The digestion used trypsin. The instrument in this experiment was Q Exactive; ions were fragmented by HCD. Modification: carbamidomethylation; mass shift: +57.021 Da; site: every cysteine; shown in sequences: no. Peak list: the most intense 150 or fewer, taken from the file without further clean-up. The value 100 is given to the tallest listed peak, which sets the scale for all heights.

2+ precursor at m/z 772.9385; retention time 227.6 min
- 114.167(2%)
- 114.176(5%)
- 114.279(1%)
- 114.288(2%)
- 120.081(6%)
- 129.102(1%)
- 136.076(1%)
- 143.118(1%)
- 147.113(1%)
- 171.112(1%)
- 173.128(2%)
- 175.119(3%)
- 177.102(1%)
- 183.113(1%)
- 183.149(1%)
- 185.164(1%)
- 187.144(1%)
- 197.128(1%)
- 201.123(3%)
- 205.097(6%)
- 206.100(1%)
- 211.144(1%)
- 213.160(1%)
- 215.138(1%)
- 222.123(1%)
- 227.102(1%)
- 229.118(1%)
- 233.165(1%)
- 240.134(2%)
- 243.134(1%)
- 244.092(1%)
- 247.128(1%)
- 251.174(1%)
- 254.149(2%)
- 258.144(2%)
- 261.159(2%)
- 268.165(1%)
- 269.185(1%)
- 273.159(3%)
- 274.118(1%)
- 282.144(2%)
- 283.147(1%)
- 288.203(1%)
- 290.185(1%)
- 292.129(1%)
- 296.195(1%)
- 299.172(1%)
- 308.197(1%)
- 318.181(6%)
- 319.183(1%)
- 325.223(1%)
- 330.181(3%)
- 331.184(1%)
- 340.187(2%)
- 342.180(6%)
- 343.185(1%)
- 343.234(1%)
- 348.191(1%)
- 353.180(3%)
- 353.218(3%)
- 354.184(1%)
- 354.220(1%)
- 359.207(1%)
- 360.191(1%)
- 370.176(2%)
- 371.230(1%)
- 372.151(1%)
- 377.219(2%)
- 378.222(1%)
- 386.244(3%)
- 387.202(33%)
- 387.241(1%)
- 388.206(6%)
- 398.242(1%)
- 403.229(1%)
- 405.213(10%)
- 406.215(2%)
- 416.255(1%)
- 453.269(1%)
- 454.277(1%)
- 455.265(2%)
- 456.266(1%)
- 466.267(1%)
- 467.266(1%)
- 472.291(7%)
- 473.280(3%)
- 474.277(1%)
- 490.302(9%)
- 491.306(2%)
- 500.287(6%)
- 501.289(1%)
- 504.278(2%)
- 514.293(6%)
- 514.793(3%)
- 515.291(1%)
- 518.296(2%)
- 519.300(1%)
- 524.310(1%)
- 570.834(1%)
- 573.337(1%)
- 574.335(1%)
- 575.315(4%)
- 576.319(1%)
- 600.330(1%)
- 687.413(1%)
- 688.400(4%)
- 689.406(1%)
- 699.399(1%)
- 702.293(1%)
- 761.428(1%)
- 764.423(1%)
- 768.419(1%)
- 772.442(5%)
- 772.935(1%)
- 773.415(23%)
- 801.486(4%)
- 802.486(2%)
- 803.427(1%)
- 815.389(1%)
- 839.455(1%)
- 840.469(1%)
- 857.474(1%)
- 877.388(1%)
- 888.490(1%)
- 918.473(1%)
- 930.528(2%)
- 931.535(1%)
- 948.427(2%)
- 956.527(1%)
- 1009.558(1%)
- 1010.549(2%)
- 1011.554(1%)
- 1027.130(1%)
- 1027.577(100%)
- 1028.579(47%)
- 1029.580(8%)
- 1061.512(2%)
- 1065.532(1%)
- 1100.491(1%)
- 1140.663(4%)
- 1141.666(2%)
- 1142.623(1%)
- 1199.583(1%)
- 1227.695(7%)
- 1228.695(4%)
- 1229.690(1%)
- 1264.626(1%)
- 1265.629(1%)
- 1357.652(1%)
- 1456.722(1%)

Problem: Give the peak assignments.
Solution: y1 175.119 | y3 403.229 | y4 504.278 | y5 575.315 | y6 688.400 | y7 801.486 | y8 930.528 | y9 1027.577 | y9(2+) 514.293 | y10 1140.663 | y10(2+) 570.834 | y11 1227.695 | y13(2+) 699.399 | b2 205.097 | b3 318.181 | b4 405.213 | b5 518.296 | b8 857.474 | y9-NH3 1010.549 | b4-H2O 387.202 | b5-H2O 500.287 | a2 177.102 | a3 290.185 | a4 377.219 | a5 490.302 | parent-NH3(2+) 764.423 | parent(2+) 772.935 | int(GL-CO) 143.118 | int(GL) 171.112 | int(LS-CO) 173.128 | int(LS-H2O) 183.113 | int(IP-CO) 183.149 | int(LS) 201.123 | int(IP) 211.144 | int(EL-CO) 215.138 | int(PE) 227.102 | int(VE) 229.118 | int(GLS-H2O) 240.134 | int(EL) 243.134 | int(GLS) 258.144 | int(IPE) 340.187 | int(GLSI) 371.230 | int(IPEL) 453.269 | int(PELLA) 524.310 | imm F 120.081 | b2+i 206.100 | b3+i 319.183 | a4+i 378.222 | b4-H2O+i 388.206 | b4+i 406.215 | a5+i 491.306 | b5-H2O+i 501.289 | y9(2+)+i 514.793 | y9(2+)+2i 515.291 | b5+i 519.300 | y5+i 576.319 | y6+i 689.406 | y7+i 802.486 | y8+i 931.535 | y9-NH3+i 1011.554 | y9+i 1028.579 | y9+2i 1029.580 | y10+i 1141.666 | y11+i 1228.695 | y11+2i 1229.690

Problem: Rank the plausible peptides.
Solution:
  FGLSIPELLATVER [99%]

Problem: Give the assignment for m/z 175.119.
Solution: The peak at m/z 175.119 is y1: the last residue (R), charge 1+.

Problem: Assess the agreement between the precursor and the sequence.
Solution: theoretical_mz=772.9378; error=+0.9 ppm.